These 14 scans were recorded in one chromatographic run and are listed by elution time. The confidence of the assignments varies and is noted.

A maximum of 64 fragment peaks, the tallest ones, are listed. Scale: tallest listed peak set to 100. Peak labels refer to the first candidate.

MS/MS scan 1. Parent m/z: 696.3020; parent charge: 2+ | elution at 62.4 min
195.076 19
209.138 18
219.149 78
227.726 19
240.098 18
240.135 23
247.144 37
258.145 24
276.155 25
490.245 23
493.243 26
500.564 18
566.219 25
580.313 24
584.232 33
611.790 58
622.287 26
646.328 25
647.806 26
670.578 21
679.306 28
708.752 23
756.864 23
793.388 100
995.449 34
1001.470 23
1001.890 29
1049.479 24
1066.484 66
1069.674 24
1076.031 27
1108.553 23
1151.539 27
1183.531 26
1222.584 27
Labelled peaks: none made
Candidate: no reliable match

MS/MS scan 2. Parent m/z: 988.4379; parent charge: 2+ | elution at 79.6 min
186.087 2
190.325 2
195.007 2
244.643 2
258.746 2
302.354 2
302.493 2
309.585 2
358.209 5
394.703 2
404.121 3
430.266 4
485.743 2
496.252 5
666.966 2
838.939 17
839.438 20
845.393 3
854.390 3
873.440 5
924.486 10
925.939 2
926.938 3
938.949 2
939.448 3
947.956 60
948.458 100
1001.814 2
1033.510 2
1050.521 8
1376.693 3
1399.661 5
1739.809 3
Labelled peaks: none made
Candidate: none found

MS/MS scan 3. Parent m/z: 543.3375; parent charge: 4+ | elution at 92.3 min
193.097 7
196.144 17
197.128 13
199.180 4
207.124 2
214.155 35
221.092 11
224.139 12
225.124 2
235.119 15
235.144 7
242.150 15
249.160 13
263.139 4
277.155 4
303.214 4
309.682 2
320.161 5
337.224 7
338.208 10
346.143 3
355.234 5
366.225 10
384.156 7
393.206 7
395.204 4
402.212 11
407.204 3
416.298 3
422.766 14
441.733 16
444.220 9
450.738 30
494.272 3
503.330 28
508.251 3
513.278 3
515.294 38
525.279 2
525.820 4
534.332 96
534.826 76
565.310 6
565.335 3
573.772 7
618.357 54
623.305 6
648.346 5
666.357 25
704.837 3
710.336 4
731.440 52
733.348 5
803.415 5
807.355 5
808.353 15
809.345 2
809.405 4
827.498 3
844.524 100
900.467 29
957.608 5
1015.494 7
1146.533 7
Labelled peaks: none made
Candidate: unknown

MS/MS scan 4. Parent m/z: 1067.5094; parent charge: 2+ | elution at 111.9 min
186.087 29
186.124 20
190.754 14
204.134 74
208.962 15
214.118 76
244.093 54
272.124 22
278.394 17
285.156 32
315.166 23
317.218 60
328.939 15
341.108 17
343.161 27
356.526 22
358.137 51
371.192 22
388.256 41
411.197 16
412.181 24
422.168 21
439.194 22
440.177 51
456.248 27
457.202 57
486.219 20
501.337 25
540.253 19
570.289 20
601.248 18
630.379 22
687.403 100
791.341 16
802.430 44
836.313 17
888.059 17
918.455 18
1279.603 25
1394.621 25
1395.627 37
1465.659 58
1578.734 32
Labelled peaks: none made
Candidate: none found

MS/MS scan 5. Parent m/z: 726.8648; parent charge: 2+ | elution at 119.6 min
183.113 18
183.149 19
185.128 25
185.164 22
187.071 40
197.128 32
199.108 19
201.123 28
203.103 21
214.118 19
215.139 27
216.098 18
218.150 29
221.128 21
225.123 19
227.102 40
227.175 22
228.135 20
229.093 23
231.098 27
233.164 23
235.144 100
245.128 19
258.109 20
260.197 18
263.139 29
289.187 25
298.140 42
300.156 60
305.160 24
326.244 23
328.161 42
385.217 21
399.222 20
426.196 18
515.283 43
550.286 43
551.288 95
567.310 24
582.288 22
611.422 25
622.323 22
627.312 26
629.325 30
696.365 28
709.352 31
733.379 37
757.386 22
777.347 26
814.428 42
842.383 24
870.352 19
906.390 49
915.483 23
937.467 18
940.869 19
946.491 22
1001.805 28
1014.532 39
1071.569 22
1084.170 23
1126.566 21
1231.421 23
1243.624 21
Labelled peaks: none made
Candidate: not identified

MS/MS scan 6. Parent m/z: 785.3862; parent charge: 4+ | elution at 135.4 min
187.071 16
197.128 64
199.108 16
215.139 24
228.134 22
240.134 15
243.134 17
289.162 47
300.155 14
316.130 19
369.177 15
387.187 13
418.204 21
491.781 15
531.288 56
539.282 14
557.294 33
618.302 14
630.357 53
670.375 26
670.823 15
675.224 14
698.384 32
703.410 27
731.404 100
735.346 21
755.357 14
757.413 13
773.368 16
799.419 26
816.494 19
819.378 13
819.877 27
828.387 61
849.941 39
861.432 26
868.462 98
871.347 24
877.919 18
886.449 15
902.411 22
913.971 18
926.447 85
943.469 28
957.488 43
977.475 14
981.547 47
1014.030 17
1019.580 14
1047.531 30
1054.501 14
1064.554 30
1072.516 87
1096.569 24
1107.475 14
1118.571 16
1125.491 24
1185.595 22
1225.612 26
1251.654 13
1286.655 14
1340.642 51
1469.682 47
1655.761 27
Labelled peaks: none made
Candidate: unknown
Some peaks fit a peptide that may have been co-isolated: AVEKEIESGELTPVWEDEDIHTVIENR [z=4] - 289.162 [y2], 300.155 [b3], 418.204 [y3], 531.288 [y4], 557.294 [b5], 630.357 [y5], 670.375 [b6], 731.404 [y6], 799.419 [b7], 868.462 [y7], 886.449 [b8], 943.469 [b9], 981.547 [y8], 1072.516 [b10], 1096.569 [y9], 1185.595 [b11], 1225.612 [y10], 1286.655 [b12], 1340.642 [y11], 1469.682 [y12], 1655.761 [y13]

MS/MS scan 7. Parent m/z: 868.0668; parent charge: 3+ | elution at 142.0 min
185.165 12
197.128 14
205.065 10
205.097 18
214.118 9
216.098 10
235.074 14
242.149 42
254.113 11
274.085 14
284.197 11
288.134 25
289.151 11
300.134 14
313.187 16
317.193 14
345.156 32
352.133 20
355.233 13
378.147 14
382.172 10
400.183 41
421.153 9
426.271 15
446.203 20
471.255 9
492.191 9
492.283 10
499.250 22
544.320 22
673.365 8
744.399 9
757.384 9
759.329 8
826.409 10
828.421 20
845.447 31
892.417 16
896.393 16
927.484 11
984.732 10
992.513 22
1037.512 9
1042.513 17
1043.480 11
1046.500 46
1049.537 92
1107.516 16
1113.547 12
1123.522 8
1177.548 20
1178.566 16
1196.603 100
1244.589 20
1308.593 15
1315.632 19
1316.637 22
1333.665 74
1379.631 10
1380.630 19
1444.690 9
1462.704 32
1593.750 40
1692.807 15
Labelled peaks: none made
Candidate: unknown
Some peaks fit a peptide that may have been co-isolated: FGM(ox)SAPSSQVMEHFGFTAENIAAR [z=3] - 205.097 [b2], 317.193 [y3], 352.133 [b3], 544.320 [y5], 673.365 [y6], 744.399 [y7], 845.447 [y8], 992.513 [y9], 1049.537 [y10], 1196.603 [y11], 1333.665 [y12], 1462.704 [y13], 1593.750 [y14], 1692.807 [y15]

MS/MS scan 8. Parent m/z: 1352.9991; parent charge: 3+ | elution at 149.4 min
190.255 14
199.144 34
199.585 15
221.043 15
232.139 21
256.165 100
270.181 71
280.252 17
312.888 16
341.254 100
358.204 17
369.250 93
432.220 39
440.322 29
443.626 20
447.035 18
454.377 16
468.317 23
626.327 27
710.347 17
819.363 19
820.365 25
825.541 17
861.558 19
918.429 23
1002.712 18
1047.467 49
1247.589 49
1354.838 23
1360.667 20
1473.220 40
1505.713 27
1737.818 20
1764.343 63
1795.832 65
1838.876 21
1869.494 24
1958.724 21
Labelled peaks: none made
Candidate: unknown

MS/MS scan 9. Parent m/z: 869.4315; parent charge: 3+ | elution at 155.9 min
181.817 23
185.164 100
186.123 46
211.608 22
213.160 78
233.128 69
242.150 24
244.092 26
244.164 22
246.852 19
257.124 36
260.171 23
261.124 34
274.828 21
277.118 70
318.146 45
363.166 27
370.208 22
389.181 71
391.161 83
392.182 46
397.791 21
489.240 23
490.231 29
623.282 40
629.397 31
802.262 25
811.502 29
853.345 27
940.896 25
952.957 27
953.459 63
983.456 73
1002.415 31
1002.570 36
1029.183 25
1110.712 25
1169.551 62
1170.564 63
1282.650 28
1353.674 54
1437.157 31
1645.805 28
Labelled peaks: 489.240 [y5], 983.456 [y9], 1169.551 [y11], 1282.650 [y12], 1353.674 [y13], 952.957 [y18(2+)], 213.160 [b2], 186.123 [y2-H2O], 853.345 [y8-NH3], 185.164 [a2], 318.146 [int PYG], 363.166 [int GAYA], 389.181 [int PYGA], 391.161 [int FEN], 490.231 [int FENV], 623.282 [int PYGAYA], 1170.564 [y11+i]
Candidate: VIFENVPYGAYAISVLHDENGNGK
Estimated probability: 0.90
Chemical formula: C118H176N30O37; Organism: Chlorobaculum tepidum

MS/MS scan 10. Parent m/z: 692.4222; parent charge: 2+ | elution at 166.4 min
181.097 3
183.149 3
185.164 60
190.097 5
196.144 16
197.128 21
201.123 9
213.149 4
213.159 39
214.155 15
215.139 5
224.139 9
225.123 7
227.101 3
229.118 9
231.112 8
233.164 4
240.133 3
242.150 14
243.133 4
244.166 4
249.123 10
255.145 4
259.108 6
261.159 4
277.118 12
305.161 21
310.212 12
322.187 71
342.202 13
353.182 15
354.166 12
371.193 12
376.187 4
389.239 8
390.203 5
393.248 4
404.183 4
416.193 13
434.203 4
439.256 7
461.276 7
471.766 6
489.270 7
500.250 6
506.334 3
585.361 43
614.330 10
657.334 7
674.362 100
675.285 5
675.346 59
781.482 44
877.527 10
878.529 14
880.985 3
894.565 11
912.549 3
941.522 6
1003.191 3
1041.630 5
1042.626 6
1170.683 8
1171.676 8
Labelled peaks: none made
Candidate: none found
Some peaks fit a peptide that may have been co-isolated: LVEFLPVPVIEK [z=2] - 213.159 [b2], 342.202 [b3], 389.239 [y3], 489.270 [b4], 585.361 [y5], 781.482 [y7], 894.565 [y8], 1041.630 [y9], 1170.683 [y10]

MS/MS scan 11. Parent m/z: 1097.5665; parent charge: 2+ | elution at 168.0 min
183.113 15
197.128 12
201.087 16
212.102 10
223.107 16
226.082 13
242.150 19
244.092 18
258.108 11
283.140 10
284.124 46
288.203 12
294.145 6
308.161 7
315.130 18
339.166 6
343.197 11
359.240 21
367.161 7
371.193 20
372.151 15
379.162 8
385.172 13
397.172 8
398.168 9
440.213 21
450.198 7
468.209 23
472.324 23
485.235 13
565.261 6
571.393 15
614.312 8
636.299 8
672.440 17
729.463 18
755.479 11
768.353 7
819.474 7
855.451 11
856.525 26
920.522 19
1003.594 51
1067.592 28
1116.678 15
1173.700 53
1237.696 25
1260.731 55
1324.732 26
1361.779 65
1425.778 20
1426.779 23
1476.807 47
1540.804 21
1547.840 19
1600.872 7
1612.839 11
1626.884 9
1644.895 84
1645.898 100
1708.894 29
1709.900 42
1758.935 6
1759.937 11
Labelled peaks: none made
Candidate: unidentified
Some peaks fit a peptide that may have been co-isolated: LGAENPADTSGLFTM(ox)TVLALR [z=2] - 242.150 [b3], 288.203 [y2], 359.240 [y3], 371.193 [b4], 472.324 [y4], 485.235 [b5], 571.393 [y5], 672.440 [y6], 768.353 [b8], 819.474 [y7], 920.522 [y8], 1067.592 [y9], 1237.696 [y11], 1324.732 [y12], 1425.778 [y13], 1540.804 [y14], 1708.894 [y16]

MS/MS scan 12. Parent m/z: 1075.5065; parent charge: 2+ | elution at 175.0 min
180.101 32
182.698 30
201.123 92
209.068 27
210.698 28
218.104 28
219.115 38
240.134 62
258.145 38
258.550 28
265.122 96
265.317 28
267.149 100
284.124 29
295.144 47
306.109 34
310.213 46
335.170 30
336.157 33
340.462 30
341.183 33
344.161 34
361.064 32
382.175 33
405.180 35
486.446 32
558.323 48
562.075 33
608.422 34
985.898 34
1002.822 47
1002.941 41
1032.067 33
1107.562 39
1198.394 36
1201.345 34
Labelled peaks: none made
Candidate: no reliable match

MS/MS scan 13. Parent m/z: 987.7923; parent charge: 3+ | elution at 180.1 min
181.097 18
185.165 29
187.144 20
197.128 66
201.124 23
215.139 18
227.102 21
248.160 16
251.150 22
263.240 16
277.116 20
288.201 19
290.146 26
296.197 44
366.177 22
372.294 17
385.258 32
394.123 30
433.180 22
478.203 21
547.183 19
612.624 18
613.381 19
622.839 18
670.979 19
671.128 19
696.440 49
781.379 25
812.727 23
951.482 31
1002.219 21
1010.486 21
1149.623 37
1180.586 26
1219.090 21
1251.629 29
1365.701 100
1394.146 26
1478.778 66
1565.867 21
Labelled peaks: none made
Candidate: no reliable match

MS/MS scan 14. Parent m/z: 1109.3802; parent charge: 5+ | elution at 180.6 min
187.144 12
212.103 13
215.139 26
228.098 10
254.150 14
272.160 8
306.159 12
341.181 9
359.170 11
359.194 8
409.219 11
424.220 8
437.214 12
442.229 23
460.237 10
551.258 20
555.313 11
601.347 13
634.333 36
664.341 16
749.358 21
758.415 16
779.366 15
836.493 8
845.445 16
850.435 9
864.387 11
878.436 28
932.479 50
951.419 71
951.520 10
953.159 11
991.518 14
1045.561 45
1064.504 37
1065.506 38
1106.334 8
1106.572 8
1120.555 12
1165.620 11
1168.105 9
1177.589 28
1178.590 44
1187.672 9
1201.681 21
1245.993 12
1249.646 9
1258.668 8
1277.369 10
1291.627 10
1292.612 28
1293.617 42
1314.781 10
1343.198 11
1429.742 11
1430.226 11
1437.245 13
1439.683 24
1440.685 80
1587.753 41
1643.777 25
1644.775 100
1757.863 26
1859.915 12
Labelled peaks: none made
Candidate: none found

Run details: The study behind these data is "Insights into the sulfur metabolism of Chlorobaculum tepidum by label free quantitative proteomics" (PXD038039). The material is from Chlorobaculum tepidum TLS. Experimental condition: material: whole cell lysate; time: 20 hours post incubation. Peptides were generated by digestion with trypsin. Fragmentation mode: HCD.